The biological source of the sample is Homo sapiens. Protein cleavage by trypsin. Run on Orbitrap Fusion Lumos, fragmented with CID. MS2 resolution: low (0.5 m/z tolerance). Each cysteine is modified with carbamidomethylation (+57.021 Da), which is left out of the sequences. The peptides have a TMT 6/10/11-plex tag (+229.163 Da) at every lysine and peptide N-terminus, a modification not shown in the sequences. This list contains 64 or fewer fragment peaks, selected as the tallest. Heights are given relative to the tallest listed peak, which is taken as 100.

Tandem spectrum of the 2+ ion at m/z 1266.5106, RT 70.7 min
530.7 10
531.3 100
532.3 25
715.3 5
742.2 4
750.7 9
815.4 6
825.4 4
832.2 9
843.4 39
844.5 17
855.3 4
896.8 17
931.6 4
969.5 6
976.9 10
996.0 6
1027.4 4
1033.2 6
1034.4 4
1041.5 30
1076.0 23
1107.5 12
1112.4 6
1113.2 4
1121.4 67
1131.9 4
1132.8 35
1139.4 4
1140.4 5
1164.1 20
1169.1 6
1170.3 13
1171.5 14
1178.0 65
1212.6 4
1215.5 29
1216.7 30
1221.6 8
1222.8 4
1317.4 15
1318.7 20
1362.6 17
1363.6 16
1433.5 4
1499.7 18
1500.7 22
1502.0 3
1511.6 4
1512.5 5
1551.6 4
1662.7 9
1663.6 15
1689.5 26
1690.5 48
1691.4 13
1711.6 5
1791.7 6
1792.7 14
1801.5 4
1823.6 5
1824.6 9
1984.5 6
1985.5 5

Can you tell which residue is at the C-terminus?
Cysteine (C)

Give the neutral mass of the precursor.
2531.007 Da, calculated as (m/z − 1.00728) × 2.

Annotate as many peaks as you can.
{"1033.2": "y7", "1170.3": "y8 +H", "1317.4": "y9 +F", "1689.5": "y12 +PCD", "531.3": "b3 +VSD", "715.3": "b5 +PS", "843.4": "b6 +Q", "1215.5": "b9 +PCD", "1362.6": "b10 +F", "1499.7": "b11 +H", "1662.7": "b12 +Y", "1791.7": "b13 +E", "1121.4": "b16++ +CEC", "825.4": "b6-H2O", "815.4": "a6", "532.3": "b3 iso1", "844.5": "b6 iso1", "1034.4": "y7 iso1", "1363.6": "b10 iso1"}

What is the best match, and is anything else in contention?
{"VSDPSQPCDFHYECECIC": "99%"}

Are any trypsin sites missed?
Missed cleavages: none.

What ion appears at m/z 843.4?
The ion b6 accounts for m/z 843.4: the first 6 residues (VSDPSQ), charge 1+.